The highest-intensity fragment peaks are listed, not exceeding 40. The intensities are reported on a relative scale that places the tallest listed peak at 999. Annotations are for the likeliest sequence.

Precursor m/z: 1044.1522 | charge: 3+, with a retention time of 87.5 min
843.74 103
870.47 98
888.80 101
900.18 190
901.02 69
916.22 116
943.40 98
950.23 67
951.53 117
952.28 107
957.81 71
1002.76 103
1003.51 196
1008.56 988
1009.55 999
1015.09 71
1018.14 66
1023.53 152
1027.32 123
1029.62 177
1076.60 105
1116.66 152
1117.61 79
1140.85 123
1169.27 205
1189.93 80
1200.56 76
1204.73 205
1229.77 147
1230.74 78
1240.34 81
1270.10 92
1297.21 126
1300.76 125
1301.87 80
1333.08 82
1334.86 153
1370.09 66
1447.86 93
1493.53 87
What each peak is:
b8 1003.51
b16-18^2 900.18
b9 1116.66
b10 1229.77
b11 1300.76
y17^2 951.53
y16^2 916.22
y7 870.47
b11 iso1 1301.87
b9 iso1 1117.61
b10 iso1 1230.74
y10 1200.56
Top candidate: (cam)-MKEEEVEALLAGQEDSNGC(cam)INYEAFVK, outside chance, 20%; MK(cam)EEEVEALLAGQEDSNGC(cam)INYEAFVK, outside chance, 5%
Positional isomers that this scan does not fully resolve.
Measured neutral mass: 3129.435 Da

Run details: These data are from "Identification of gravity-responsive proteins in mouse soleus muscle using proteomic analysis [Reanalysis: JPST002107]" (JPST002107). Sample source (organism): Mus musculus. Digest: trypsin. Mass spectrometer LTQ Orbitrap Elite, fragmentation CID. Fragment m/z values are accurate only to about 0.5.